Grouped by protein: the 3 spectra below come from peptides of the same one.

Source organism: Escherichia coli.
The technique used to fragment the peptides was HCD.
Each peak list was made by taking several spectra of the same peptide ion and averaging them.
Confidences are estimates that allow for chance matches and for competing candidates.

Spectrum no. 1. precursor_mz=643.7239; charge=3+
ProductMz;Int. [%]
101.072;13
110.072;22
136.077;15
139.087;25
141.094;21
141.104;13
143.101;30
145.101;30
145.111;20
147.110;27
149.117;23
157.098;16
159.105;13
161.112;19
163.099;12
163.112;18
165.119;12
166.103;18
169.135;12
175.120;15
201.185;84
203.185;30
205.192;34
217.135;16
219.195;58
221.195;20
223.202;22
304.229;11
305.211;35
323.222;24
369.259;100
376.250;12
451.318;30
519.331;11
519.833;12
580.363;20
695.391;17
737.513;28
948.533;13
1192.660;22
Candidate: (itraq8)-K(itraq8)PFGPVDEK(itraq8)
Confidence in the match: very strong, 99%
Labelled peaks: y(1) +K(itraq8) (451.32); y(2) +E (580.36); y(3) +D (695.39); y(6) +GPV (948.53); y(8) +PF (1192.66); b(1) +(itraq8)-K(itraq8) (737.51); b(1)++ (369.26); b(4)++ +PFG (519.83); tag ion (305.21)

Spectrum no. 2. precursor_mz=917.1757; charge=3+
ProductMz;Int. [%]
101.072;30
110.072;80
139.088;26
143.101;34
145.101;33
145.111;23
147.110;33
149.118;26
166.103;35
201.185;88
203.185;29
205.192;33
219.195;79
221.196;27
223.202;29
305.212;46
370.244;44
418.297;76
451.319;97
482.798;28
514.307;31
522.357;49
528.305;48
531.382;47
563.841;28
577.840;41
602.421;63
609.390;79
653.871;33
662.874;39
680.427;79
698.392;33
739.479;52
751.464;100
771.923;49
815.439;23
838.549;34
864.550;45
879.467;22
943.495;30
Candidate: (itraq8)-LIAHVGC(cam)VSTAESQQLAASAK(itraq8)
Confidence in the match: very strong, 99%
Labelled peaks: y(1) +K(itraq8) (451.32); y(2) +A (522.36); y(3) +S (609.39); y(4) +A (680.43); y(5) +A (751.46); y(6) +L (864.55); b(1) +(itraq8)-L (418.30); b(2) +I (531.38); b(3) +A (602.42); b(4) +H (739.48); b(4)++ (370.24); b(5) +V (838.55); b(7)++ +GC(cam) (528.31); b(8)++ +V (577.84); b(12)++ (771.92); b(13)++ +S (815.44); b(14)++ +Q (879.47); b(15)++ +Q (943.50); b(10)-H2O++ (662.87); b(11)-H2O++ (698.39); immonium Q (101.07); immonium H (110.07); tag ion (305.21)

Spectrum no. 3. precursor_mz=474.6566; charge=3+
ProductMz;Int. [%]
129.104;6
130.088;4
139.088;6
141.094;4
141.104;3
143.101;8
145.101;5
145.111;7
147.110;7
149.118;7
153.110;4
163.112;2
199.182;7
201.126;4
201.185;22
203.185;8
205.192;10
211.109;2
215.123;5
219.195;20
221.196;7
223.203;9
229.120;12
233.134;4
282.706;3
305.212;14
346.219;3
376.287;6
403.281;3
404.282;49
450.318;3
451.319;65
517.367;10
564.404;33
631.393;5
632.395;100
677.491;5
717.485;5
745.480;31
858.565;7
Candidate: (itraq8)-VIDLLIK(itraq8)
Confidence in the match: very strong, 99%
Labelled peaks: y(1) +K(itraq8) (451.32); y(2) +I (564.40); y(2)++ (282.71); y(3) +L (677.49); b(1) +(itraq8)-V (404.28); b(2) +I (517.37); b(3) +D (632.40); b(4) +L (745.48); b(5) +L (858.57); a(1) (376.29); a(4) (717.49); internal ID-CO (201.13); internal ID (229.12); tag ion (305.21)

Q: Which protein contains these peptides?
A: N-acetylneuraminate lyase (nanA, P0A6L4).

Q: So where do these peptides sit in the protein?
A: LIAHVGCVSTAESQQLAASAK (76-96), VIDLLIK (242-248), KPFGPVDEK (272-280).

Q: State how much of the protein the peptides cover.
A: covered=37; length=297 residues; coverage=12%